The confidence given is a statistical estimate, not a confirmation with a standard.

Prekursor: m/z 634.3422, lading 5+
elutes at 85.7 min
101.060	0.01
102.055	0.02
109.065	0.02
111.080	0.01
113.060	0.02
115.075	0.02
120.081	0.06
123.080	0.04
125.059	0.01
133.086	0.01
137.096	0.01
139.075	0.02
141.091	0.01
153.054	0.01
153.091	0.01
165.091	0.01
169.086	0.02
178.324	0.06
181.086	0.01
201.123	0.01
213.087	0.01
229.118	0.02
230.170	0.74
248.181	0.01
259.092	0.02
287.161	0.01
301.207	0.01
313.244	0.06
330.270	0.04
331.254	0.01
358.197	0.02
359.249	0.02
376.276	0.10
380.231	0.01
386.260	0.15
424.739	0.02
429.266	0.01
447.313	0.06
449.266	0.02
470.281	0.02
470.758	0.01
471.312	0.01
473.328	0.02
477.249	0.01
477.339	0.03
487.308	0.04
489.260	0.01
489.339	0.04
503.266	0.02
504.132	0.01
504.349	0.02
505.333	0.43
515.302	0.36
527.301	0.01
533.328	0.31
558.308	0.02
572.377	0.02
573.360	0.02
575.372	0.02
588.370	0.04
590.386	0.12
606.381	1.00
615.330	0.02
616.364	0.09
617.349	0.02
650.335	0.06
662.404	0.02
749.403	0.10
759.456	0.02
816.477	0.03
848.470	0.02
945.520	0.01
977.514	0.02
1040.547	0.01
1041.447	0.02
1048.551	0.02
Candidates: {"[TMT6plex]-SADFVVEAIGTEVGTLGFSIEGPSQAK[TMT6plex]": "90%"}
Mods: a TMT 6/10/11-plex tag on the N-terminus and a TMT 6/10/11-plex tag on K27
Molecular formula: C136[13C]8H229N31[15N]2O46
Theoretical neutral mass: 3166.6804 Da
Share of listed intensity explained: 28%
Bond coverage: 13 of 26
From protein: Filamin-C (Flnc, Q8VHX6)
Observed mass: 3166.675 Da
Fragment ions:
  230.170 intact tag
  376.276 y1
  749.403 b5
  120.081 Imm-F
  650.335 b4
  447.313 y2
  816.477 y6
  503.266 b3
  662.404 y4
  575.372 y3
  848.470 b6
  359.249 y1-NH3
  759.456 y5
  102.055 Imm-E
  1048.551 b8
  977.514 b7
  380.231 y5++
  945.520 y7

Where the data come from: Sampled organism(s): Mus musculus. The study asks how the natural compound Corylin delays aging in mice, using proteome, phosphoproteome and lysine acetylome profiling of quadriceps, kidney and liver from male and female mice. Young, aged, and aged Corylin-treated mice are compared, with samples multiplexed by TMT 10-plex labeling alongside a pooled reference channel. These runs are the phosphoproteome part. Sample conditions: strain: C57BL/6J; material: quadriceps muscle; extract: TiO2 phosphopeptide enrichment (acetyl-lysine flow-through); sex: female; mixed groups: young, aged, aged + Corylin, pooled reference. Digestion was done with trypsin. Which instrument? Orbitrap Fusion Lumos.